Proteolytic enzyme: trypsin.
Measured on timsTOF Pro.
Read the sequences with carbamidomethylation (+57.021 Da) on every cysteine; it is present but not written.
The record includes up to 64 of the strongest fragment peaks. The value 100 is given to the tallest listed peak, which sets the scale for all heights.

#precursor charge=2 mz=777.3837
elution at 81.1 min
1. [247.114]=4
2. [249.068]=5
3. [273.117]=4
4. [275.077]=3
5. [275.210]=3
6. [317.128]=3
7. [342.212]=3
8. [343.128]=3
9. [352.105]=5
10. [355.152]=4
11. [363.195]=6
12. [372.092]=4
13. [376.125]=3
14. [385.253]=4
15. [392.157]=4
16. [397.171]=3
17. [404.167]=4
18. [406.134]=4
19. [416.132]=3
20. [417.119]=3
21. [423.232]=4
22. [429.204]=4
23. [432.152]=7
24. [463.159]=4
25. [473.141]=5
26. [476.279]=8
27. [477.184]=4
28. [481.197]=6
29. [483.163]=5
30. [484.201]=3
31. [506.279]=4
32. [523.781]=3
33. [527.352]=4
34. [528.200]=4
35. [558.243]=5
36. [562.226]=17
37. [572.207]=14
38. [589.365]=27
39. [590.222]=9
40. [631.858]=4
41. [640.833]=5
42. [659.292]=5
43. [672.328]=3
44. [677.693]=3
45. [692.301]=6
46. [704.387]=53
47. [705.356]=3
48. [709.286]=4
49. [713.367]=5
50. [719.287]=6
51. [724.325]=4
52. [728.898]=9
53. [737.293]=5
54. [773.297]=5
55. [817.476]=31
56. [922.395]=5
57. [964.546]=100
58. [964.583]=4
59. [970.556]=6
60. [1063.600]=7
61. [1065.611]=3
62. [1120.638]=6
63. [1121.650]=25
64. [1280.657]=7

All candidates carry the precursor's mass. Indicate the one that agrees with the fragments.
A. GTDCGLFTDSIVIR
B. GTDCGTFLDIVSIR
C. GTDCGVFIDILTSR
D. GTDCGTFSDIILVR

Best fit: C
Ion matches (b and y): 4 for A, 4 for B, 12 for C and 4 for D.

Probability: 99%
Explained peaks: 317.128 CGV internal | 363.195 y3 | 432.152 DCGV internal | 473.141 b5-H2O | 476.279 y4 | 562.226 a6 | 572.207 b6-H2O | 589.365 y5 | 590.222 b6 | 640.833 y11^2 | 704.387 y6 | 719.287 b7-H2O | 737.293 b7 | 817.476 y7 | 964.546 y8 | 1063.600 y9 | 1120.638 y10 | 1280.657 y11